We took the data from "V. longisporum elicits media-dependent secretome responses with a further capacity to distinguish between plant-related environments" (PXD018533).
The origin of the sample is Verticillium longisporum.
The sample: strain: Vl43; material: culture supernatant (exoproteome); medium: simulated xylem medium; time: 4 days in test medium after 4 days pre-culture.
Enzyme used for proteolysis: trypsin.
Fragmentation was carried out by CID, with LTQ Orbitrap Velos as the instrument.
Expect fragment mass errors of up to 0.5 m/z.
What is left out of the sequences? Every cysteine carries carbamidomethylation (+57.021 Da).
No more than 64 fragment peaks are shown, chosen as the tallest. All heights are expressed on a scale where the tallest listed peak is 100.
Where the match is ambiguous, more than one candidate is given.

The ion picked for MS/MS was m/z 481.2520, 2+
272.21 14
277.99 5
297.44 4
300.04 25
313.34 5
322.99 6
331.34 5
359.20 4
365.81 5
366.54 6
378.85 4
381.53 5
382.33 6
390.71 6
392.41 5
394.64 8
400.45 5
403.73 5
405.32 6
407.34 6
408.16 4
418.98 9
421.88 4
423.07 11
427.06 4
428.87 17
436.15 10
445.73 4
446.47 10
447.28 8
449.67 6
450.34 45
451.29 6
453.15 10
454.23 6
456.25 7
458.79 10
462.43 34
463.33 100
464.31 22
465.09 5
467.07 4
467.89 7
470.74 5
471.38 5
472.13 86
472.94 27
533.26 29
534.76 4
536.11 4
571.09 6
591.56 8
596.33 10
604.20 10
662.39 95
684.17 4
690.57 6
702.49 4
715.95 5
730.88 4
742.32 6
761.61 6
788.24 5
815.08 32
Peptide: (fo)-TAVESWLK
Assignment confidence: 90%
Monoisotopic mass: 960.4916 Da
Error: -2.3 ppm
Matched intensity: 34%
Bond coverage: 3 of 7
Matched peaks: {"a3": 272.21, "b3": 300.04, "precursor-H2O^2": 472.13, "y4": 533.26, "y5": 662.39, "b6-H2O": 684.17, "b7": 815.08}